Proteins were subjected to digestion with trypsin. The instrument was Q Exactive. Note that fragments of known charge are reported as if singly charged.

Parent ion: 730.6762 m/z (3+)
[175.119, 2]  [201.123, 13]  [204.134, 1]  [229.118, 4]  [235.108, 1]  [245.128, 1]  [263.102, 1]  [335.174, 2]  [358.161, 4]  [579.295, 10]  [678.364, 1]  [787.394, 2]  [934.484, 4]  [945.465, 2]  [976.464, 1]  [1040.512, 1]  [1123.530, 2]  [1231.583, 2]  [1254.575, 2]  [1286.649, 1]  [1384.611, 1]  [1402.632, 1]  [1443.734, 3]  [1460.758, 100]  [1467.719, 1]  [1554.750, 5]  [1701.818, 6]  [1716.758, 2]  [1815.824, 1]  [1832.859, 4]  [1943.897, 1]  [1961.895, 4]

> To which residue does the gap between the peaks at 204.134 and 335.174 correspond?
Gap of 131.040 observed, consistent with residue mass 131.040 for methionine (M).

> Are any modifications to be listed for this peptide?
Yes. Mods: carbamidomethylation on C8.

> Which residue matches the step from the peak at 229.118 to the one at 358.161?
The observed gap, 129.043, agrees with the residue mass of glutamate (E), 129.043.

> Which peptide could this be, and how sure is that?
DIEMFSLC[+57.0215]EHHLVPFMGK
Conf.: 99%
Could also be: n/a

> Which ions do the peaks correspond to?
201.12 [a2]; 204.13 [y2]; 229.12 [b2]; 335.17 [y3]; 358.16 [b3]; 579.30 [y5]; 678.36 [y6]; 1467.72 [y12]; 1554.75 [y13]; 1701.82 [y14]; 1815.82 [y15-NH3]; 1832.86 [y15]; 1943.90 [y16-H2O]; 1961.90 [y16]

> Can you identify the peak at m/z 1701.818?
m/z 1701.818 corresponds to y14, i.e. the last 14 residues (FSLCEHHLVPFMGK), charge 1+.

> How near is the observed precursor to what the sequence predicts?
The mass error is -1.8 ppm, as the calculated m/z is 730.6775.

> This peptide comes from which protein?
GTP cyclohydrolase 1 (NEMVEDRAFT_v1g199909, A7RNY6), residues 89 to 106.